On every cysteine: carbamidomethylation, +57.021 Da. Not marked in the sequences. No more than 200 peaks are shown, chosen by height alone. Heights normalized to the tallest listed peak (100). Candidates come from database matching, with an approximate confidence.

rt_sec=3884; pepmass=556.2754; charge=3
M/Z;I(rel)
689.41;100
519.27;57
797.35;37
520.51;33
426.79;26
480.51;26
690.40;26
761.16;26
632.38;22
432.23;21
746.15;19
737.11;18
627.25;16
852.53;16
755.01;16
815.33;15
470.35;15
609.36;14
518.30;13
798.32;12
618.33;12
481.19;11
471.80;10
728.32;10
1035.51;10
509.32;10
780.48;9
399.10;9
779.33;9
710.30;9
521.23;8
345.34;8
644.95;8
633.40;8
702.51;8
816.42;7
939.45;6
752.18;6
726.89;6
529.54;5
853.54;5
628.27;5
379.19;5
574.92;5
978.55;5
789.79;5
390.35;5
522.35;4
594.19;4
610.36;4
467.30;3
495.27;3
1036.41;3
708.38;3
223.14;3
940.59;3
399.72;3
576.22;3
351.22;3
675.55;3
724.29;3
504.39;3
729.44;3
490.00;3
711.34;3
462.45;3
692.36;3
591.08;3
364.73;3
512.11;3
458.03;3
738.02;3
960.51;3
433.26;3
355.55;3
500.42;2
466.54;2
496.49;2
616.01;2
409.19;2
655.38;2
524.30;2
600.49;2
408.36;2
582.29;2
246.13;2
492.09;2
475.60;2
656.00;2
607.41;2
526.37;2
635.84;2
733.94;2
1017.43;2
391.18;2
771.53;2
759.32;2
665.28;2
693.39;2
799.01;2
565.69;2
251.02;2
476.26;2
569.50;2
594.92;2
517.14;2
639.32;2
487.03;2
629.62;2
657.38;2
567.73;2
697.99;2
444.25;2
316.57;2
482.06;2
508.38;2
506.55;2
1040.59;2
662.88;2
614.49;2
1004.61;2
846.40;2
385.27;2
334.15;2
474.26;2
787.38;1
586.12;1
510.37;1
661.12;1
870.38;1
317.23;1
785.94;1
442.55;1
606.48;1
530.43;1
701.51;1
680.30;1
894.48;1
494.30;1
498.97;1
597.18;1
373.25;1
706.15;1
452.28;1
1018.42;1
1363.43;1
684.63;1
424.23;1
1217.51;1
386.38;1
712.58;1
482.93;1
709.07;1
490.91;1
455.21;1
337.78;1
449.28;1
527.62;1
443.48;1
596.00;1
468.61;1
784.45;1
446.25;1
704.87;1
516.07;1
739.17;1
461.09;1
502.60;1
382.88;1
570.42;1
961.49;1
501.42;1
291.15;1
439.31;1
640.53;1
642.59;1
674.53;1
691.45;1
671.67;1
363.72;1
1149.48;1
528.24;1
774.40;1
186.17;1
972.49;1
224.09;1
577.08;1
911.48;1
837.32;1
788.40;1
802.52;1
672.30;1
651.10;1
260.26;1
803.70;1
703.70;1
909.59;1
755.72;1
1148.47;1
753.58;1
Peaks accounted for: 246.13 = y2 +VK, 432.23 = y3 +W, 519.27 = y4 +S, 632.38 = y5 +I, 689.41 = y6 +G, 345.34 = y6++, 852.53 = y7 +Y, 426.79 = y7++, 939.45 = y8 +S, 470.35 = y8++, 521.23 = y9++ +T, 644.95 = y11++ +TF, 755.01 = y13++ +GY, 379.19 = b4, 627.25 = b6 +TF, 728.32 = b7 +T, 364.73 = b7++, 815.33 = b8 +S, 978.55 = b9 +Y, 1035.51 = b10 +G, 518.30 = b10++, 618.33 = b12++ +IS, 761.16 = b14++ +WV, 710.30 = b7-H2O, 797.35 = b8-H2O, 399.10 = b8-H2O++, 1017.43 = b10-H2O, 509.32 = b10-H2O++, 481.19 = b9-H2O++ or b9-NH3++, 609.36 = b12-H2O++ or b6-H2O, 433.26 = y3 isotope, 628.27 = b6 isotope, 633.40 = y5 isotope, 690.40 = y6 isotope, 729.44 = b7 isotope, 816.42 = b8 isotope, 853.54 = y7 isotope, 940.59 = y8 isotope, 1018.42 = b10-H2O isotope, 1036.41 = b10 isotope
Sequences that fit: {"ASGYTFTSYGISWVK": "near certain"}
Modifications: none
Error: +0.3 ppm
Bond coverage: 11 of 14
Neutral mass: 1665.804 Da
Order not shown by the fragments: A1-S2, G3-Y4, T5-F6

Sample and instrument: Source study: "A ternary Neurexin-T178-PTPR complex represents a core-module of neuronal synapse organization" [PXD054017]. The study covers Mus musculus and Rattus norvegicus. Sample conditions: material: brain membrane fraction; genotype: HA-CBLN1 knock-in; treatment: affinity purification with anti-HA-CBLN1; method: Orbitrap Elite, CID top10. Digestion protease: trypsin. The fragment scans are low resolution (about ±0.5 m/z).